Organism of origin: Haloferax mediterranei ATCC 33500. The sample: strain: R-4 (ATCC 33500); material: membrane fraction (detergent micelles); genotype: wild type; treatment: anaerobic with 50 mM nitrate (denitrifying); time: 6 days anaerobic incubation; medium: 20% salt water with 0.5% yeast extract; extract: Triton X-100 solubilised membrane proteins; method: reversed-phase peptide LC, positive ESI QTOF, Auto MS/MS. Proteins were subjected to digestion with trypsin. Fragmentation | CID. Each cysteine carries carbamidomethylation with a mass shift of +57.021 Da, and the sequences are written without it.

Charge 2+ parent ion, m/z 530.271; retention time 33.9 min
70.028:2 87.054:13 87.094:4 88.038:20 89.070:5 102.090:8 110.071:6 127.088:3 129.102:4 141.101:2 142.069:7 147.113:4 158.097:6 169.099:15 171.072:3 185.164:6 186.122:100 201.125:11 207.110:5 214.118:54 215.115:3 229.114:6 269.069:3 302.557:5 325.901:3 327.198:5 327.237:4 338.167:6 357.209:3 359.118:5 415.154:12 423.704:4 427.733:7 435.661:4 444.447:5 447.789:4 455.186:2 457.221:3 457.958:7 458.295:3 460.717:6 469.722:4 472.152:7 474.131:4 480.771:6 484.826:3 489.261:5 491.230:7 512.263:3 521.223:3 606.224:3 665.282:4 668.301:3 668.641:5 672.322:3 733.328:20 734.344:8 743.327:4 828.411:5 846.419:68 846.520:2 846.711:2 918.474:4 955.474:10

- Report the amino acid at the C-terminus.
  That is lysine (K).

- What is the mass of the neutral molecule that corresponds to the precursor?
  1058.527 Da, which is the difference m/z − 1.00728 multiplied by 2.

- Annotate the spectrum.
  147.113 -> y1; 489.261 -> y4; 733.328 -> y6; 846.419 -> y7; 423.704 -> y7^2; 214.118 -> b2; 327.198 -> b3; 129.102 -> y1-18; 357.209 -> y3-18; 828.411 -> y7-18; 668.301 -> b6-17; 87.054 -> a1; 186.122 -> a2; 359.118 -> int DEN; 88.038 -> imm. D

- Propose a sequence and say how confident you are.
  #1 NVIDENDIK (95%)

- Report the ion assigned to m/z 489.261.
  Ion: y4. m/z: 489.261. Corresponds to the last 4 residues (NDIK), charge 1+.